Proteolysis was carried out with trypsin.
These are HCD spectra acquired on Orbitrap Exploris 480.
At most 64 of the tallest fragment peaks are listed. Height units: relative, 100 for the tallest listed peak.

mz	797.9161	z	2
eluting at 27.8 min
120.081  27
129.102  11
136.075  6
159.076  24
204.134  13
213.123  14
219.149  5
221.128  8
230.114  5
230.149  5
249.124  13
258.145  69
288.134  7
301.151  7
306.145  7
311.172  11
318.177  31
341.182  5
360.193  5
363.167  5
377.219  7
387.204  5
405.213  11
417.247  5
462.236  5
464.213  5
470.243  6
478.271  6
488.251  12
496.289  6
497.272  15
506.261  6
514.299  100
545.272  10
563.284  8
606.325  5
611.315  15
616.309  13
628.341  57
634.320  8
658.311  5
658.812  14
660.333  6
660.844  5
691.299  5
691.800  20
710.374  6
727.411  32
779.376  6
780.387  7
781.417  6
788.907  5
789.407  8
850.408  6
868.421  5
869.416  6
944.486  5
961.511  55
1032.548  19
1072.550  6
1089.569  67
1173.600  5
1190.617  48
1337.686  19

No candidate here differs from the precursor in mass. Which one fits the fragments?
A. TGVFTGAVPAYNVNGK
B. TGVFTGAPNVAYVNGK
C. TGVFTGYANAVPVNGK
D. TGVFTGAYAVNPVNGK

Select D (TGVFTGAYAVNPVNGK). Matches (b and y ions) = 14 for A, 15 for B, 13 for C and 18 for D.

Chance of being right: 0.99
Peak assignments: {"120.081": "Imm-F", "129.102": "y(1)-18", "136.075": "Imm-Y", "159.076": "b(2)", "204.134": "y(2)", "221.128": "FT-28 internal", "230.114": "TGA internal", "230.149": "a(3)", "249.124": "FT internal", "258.145": "b(3)", "288.134": "FTG-18 internal", "301.151": "y(3)-17", "306.145": "FTG internal", "311.172": "VNP internal", "318.177": "y(3)", "363.167": "GAYA internal", "377.219": "a(4)", "387.204": "b(4)-18", "405.213": "b(4)", "417.247": "y(4)", "488.251": "b(5)-18", "497.272": "y(5)-17", "506.261": "b(5)", "514.299": "y(5)", "545.272": "b(6)-18", "563.284": "b(6)", "606.325": "a(7)", "611.315": "y(6)-17", "616.309": "b(7)-18", "628.341": "y(6)", "634.320": "b(7)", "727.411": "y(7)", "779.376": "b(8)-18", "781.417": "y(8)-17", "788.907": "precursor-18^2", "789.407": "precursor-17^2", "850.408": "b(9)-18", "868.421": "b(9)", "944.486": "y(9)-17", "961.511": "y(9)", "1032.548": "y(10)", "1072.550": "y(11)-17", "1089.569": "y(11)", "1173.600": "y(12)-17", "1190.617": "y(12)", "1337.686": "y(13)"}